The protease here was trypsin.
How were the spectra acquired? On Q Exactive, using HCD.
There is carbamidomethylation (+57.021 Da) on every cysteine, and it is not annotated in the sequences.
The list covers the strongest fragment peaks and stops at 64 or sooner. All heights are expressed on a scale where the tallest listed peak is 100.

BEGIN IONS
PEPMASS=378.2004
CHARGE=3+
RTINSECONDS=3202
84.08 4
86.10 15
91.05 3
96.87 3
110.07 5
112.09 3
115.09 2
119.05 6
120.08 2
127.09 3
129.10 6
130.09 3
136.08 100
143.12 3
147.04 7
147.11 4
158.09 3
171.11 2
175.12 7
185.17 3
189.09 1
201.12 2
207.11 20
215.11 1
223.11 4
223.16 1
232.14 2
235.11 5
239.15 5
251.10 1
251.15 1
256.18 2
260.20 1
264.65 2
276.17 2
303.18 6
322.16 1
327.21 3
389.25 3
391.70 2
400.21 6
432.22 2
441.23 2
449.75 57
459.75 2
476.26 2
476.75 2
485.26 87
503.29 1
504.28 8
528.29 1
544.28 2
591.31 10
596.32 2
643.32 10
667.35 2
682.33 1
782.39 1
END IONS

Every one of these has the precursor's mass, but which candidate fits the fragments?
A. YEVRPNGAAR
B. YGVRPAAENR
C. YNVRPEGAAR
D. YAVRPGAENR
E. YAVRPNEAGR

E, YAVRPNEAGR.

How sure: 99%
Peak assignments: 112.09 -> R-NH3 immonium, 136.08 -> Y immonium, 143.12 -> internal AV-CO, 158.09 -> y1-NH3, 171.11 -> internal AV, 175.12 -> y1, 207.11 -> a2, 215.11 -> y2-NH3, 232.14 -> y2, 235.11 -> b2, 256.18 -> internal VR, 303.18 -> y3, 322.16 -> y6^2, 327.21 -> internal AVR, 391.70 -> y7-NH3^2, 400.21 -> y7^2, 432.22 -> y4, 441.23 -> y8-NH3^2, 449.75 -> y8^2, 476.26 -> y9-H2O^2, 476.75 -> y9-NH3^2, 485.26 -> y9^2, 643.32 -> y6, 782.39 -> y7-NH3